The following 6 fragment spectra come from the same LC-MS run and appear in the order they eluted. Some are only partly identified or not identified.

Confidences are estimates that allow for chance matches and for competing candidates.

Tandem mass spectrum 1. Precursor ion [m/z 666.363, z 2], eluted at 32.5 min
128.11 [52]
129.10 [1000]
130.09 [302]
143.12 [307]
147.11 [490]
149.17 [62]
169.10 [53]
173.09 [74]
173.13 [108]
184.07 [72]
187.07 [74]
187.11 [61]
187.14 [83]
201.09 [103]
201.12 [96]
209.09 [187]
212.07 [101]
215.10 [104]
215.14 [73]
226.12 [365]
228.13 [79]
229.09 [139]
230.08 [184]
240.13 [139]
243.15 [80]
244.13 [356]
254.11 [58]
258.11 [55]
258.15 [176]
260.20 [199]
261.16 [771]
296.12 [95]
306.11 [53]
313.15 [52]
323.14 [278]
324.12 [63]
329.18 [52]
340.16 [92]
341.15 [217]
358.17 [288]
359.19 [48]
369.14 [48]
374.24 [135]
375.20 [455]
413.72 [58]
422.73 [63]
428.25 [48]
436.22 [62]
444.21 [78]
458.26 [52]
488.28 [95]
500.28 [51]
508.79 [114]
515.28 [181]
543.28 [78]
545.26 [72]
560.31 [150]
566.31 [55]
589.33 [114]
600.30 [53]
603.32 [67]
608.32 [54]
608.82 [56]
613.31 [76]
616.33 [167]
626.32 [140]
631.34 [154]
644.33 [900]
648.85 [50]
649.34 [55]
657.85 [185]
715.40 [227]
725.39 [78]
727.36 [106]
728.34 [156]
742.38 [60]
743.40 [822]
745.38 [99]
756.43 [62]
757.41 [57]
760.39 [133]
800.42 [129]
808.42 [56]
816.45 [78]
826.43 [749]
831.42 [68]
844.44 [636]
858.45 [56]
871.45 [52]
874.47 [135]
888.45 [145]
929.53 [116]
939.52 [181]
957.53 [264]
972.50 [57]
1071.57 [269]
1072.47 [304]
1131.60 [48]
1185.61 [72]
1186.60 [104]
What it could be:
1. VTDK[Methyl]GEVTINNK 90%
Modifications: methylation on K4
Annotated peaks:
m/z 129.10: y1-H2O
m/z 130.09: y1-NH3
m/z 147.11: y1
m/z 173.13: a2
m/z 187.07: internal-GE
m/z 187.14: internal-TI-CO
m/z 201.12: b2
m/z 215.14: internal-TI
m/z 228.13: internal-IN
m/z 229.09: internal-NN
m/z 243.15: y2-H2O
m/z 244.13: y2-NH3
m/z 258.15: internal-DK[Methyl]
m/z 261.16: y2
m/z 329.18: internal-K[Methyl]GE
m/z 358.17: y3-NH3
m/z 359.19: internal-TDK[Methyl]
m/z 375.20: y3
m/z 413.72: b8-H2O^2
m/z 422.73: b8^2
m/z 428.25: internal-K[Methyl]GEV
m/z 444.21: internal-DK[Methyl]GE
m/z 458.26: b4
m/z 488.28: y4
m/z 500.28: y9-NH3^2
m/z 508.79: y9^2
m/z 515.28: b5
m/z 566.31: y10^2
m/z 589.33: y5
m/z 608.32: y11-NH3^2
m/z 608.82: y11-NH3^2 iso1
m/z 616.33: a6
m/z 626.32: b6-H2O
m/z 644.33: b6
m/z 657.85: parent-NH3^2
m/z 715.40: a7
m/z 725.39: b7-H2O
m/z 743.40: b7
m/z 800.42: y7-NH3
m/z 816.45: a8
m/z 826.43: b8-H2O
m/z 844.44: b8
m/z 874.47: y8
m/z 929.53: a9
m/z 939.52: b9-H2O
m/z 957.53: b9
m/z 1071.57: b10
m/z 1131.60: y10
m/z 1185.61: b11

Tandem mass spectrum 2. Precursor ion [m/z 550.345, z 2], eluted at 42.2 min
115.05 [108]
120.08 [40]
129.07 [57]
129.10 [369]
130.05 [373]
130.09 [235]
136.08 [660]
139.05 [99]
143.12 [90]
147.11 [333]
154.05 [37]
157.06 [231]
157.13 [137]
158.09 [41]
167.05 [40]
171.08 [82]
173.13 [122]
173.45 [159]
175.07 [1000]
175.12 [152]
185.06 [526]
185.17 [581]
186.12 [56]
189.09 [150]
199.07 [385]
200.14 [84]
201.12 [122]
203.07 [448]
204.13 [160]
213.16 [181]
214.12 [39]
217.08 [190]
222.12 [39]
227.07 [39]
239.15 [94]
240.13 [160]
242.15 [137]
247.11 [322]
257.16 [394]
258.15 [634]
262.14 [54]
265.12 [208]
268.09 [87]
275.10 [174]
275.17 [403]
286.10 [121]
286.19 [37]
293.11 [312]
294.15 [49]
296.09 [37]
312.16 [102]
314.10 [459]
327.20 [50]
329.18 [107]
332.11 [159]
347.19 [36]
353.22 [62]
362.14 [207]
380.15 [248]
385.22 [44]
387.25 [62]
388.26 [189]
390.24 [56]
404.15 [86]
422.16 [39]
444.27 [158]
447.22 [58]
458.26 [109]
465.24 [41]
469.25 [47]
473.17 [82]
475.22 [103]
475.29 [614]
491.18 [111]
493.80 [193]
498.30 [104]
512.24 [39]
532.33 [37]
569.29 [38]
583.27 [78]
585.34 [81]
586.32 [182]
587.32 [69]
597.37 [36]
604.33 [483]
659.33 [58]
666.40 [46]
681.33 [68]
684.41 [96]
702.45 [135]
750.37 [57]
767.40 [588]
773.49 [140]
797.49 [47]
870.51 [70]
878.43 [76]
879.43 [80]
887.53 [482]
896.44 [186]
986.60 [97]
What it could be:
1. IVNAGK[Methyl]ISVGK 85%
Modifications: methylation on K6
Annotated peaks:
m/z 129.10: y1-H2O
m/z 130.09: y1-NH3
m/z 147.11: y1
m/z 185.17: a2
m/z 186.12: y2-H2O
m/z 204.13: y2
m/z 213.16: b2
m/z 327.20: b3
m/z 387.25: y8^2
m/z 390.24: y4
m/z 444.27: y9^2
m/z 493.80: y10^2
m/z 597.37: b6
m/z 702.45: y7
m/z 773.49: y8
m/z 797.49: b8
m/z 870.51: y9-NH3
m/z 887.53: y9
m/z 986.60: y10

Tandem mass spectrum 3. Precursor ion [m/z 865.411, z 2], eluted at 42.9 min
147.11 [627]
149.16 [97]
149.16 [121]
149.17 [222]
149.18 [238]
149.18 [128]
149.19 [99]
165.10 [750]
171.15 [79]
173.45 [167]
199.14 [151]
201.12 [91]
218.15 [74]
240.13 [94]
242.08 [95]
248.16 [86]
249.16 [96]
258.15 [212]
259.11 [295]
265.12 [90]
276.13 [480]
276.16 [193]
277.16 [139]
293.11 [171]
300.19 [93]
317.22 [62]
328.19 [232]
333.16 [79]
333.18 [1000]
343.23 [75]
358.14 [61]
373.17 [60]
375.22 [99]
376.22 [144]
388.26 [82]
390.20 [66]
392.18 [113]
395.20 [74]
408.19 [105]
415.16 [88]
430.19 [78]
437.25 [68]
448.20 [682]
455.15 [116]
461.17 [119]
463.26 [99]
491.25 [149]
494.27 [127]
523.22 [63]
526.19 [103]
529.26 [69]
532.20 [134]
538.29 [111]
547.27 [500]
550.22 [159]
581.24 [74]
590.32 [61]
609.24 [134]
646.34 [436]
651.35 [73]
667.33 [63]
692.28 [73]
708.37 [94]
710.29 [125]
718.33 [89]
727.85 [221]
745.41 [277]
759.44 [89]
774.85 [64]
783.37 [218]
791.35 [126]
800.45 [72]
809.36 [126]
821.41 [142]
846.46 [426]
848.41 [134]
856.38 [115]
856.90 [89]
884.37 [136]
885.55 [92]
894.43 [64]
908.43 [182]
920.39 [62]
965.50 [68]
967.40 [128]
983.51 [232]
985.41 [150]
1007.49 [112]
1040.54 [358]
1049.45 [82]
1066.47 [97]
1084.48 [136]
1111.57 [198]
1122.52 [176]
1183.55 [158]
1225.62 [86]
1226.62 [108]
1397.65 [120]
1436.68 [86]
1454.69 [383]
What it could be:
1. FQGGN[Deamidated]NAGHTVVVDGEK 75%
2. FQGGNN[Deamidated]AGHTVVVDGEK 25%
Annotated peaks (top candidate):
m/z 147.11: y1
m/z 171.15: internal-VV-CO
m/z 199.14: internal-VV
m/z 201.12: internal-TV
m/z 258.15: y2-H2O
m/z 259.11: b2-NH3
m/z 276.13: b2
m/z 276.16: y2
m/z 300.19: internal-TVV
m/z 333.16: b3
m/z 333.18: y3
m/z 358.14: internal-QGGN[Deamidated]
m/z 395.20: internal-GHTV
m/z 430.19: y4-H2O
m/z 437.25: internal-HTVV
m/z 448.20: y4
m/z 529.26: y5-H2O
m/z 547.27: y5
m/z 646.34: y6
m/z 745.41: y7
m/z 783.37: y16-NH3^2
m/z 846.46: y8
m/z 856.38: a9
m/z 856.90: parent-NH3^2
m/z 884.37: b9
m/z 965.50: y9-H2O
m/z 967.40: b10-H2O
m/z 983.51: y9
m/z 985.41: b10
m/z 1040.54: y10
m/z 1066.47: b11-H2O
m/z 1084.48: b11
m/z 1111.57: y11
m/z 1183.55: b12
m/z 1225.62: y12
m/z 1226.62: y12 iso1
m/z 1397.65: b14

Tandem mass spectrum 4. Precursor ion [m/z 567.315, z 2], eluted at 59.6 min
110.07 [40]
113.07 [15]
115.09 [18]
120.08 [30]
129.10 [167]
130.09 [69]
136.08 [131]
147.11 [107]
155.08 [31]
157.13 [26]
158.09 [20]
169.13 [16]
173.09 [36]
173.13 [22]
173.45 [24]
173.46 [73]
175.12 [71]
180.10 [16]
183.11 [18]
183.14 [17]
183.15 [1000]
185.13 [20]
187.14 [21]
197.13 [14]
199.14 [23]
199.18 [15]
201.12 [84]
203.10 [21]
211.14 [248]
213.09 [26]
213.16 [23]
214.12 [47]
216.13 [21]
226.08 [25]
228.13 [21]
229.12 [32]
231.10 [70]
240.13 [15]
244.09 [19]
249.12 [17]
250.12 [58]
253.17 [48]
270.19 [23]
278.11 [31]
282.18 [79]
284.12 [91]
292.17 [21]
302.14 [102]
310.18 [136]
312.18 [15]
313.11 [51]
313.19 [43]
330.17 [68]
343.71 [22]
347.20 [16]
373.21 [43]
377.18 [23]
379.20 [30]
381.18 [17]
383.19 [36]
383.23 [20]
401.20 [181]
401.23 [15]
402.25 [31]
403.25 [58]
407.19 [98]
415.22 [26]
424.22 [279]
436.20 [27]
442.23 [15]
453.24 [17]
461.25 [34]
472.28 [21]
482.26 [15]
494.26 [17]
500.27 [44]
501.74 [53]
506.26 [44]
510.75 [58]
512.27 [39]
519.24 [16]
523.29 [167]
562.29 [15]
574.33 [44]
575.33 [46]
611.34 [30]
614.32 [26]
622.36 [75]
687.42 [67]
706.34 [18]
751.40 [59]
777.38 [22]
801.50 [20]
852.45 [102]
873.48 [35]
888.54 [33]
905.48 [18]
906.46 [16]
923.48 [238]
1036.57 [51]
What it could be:
1. PIATEVVNYK 99%
Modifications: none
Annotated peaks:
m/z 129.10: y1-H2O
m/z 130.09: y1-NH3
m/z 136.08: imm. Y
m/z 147.11: y1
m/z 155.08: internal-AT-H2O
m/z 157.13: internal-IA-CO
m/z 173.09: internal-AT
m/z 183.15: a2
m/z 185.13: internal-IA
m/z 199.14: internal-VV
m/z 201.12: internal-EV-CO
m/z 203.10: internal-TE-CO
m/z 211.14: b2
m/z 213.09: internal-TE-H2O
m/z 214.12: internal-VN
m/z 229.12: internal-EV
m/z 231.10: internal-TE
m/z 250.12: internal-NY-CO
m/z 278.11: internal-NY
m/z 282.18: b3
m/z 284.12: internal-ATE-H2O
m/z 292.17: y2-H2O
m/z 302.14: internal-ATE
m/z 310.18: y2
m/z 313.19: internal-VVN
m/z 330.17: internal-TEV
m/z 377.18: internal-VNY
m/z 383.23: b4
m/z 401.20: internal-ATEV
m/z 407.19: y3-NH3
m/z 415.22: internal-IATE
m/z 424.22: y3
m/z 442.23: internal-EVVN
m/z 453.24: y8-H2O^2
m/z 494.26: b5-H2O
m/z 506.26: y4-NH3
m/z 512.27: b5
m/z 523.29: y4
m/z 611.34: b6
m/z 622.36: y5
m/z 751.40: y6
m/z 852.45: y7
m/z 905.48: y8-H2O
m/z 906.46: y8-NH3
m/z 923.48: y8
m/z 1036.57: y9

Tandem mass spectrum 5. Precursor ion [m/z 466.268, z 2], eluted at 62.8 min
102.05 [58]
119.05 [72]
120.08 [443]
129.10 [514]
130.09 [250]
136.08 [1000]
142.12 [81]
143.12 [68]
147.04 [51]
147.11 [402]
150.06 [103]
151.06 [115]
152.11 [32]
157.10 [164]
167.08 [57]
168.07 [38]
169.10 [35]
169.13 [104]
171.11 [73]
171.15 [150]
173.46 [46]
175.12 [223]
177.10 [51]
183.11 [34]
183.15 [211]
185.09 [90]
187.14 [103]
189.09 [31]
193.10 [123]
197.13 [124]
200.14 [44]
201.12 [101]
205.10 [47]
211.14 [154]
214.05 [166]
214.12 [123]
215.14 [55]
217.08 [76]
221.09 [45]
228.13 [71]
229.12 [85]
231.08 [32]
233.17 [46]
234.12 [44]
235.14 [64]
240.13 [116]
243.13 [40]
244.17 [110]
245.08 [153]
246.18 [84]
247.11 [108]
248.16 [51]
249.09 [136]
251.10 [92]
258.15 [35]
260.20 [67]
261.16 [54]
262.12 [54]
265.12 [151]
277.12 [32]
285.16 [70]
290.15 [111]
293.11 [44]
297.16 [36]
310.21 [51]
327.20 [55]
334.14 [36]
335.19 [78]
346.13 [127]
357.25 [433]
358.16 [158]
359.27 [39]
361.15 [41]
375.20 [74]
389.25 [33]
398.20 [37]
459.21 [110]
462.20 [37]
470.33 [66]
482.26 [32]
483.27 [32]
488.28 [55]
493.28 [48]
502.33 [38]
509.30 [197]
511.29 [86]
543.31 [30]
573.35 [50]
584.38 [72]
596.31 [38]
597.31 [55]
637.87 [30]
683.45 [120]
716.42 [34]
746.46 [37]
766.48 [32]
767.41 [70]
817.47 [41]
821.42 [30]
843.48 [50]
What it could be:
1. TM[Oxidation]VNLPIK 99%
Modifications: oxidation on M2
Annotated peaks:
m/z 129.10: y1-H2O
m/z 130.09: y1-NH3
m/z 147.11: y1
m/z 185.09: b2-CH4SO
m/z 231.08: b2-H2O
m/z 249.09: b2
m/z 260.20: y2
m/z 357.25: y3
m/z 398.20: b4-CH4SO
m/z 462.20: b4
m/z 470.33: y4
m/z 511.29: b5-CH4SO
m/z 584.38: y5
m/z 683.45: y6
m/z 766.48: y7-CH4SO
m/z 767.41: b7-H2O

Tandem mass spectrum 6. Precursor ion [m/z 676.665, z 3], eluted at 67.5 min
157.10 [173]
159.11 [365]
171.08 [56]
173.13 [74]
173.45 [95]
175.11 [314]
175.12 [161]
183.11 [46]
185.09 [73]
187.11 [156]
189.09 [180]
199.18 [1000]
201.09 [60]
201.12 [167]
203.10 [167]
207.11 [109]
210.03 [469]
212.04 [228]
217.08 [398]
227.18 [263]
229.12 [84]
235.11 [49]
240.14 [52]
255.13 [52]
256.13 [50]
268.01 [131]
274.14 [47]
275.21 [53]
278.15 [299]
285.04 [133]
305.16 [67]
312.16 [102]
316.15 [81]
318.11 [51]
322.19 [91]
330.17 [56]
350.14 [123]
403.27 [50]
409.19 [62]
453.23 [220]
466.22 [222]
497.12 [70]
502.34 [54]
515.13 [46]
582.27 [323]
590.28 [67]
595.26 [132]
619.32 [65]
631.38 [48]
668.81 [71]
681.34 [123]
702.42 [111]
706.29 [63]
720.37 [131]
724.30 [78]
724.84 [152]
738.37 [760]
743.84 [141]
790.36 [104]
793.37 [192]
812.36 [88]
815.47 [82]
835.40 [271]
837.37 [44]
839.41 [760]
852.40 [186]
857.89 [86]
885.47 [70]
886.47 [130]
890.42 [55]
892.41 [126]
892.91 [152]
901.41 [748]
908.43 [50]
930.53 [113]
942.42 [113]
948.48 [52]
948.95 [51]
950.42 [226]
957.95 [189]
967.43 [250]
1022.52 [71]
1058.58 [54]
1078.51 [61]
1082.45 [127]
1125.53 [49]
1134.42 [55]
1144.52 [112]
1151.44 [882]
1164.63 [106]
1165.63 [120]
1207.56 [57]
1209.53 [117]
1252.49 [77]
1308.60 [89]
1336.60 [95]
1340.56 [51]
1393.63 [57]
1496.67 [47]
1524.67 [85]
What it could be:
1. LLSEVTFRN[Deamidated]DKEEGMMK 98%
Modifications: deamidation on N9
Annotated peaks:
m/z 199.18: a2
m/z 227.18: b2
m/z 278.15: y2
m/z 312.16: internal-LSE-H2O
m/z 316.15: internal-SEV
m/z 318.11: internal-EGM
m/z 330.17: internal-LSE
m/z 409.19: y3
m/z 466.22: y4
m/z 595.26: y5
m/z 706.29: y6-H2O
m/z 724.30: y6
m/z 743.84: y12^2
m/z 793.37: y13^2
m/z 852.40: y7
m/z 857.89: y14^2
m/z 892.41: y15-H2O^2
m/z 892.91: y15-NH3^2
m/z 901.41: y15^2
m/z 948.95: y16-H2O^2
m/z 957.95: y16^2
m/z 967.43: y8
m/z 1082.45: y9

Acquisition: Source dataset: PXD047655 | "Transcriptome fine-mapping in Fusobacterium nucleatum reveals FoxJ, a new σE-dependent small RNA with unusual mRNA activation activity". The biological material was derived from Fusobacterium nucleatum subsp. nucleatum ATCC 23726. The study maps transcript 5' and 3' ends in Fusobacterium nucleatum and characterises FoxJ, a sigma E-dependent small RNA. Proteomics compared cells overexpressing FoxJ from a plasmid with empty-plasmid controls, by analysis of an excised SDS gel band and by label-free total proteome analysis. Recorded for this sample: strain: ATCC 23726; material: cells; genome: NZ_CP028109.1. Cleaved with trypsin. Fragment spectra were generated by HCD and measured on Orbitrap Fusion.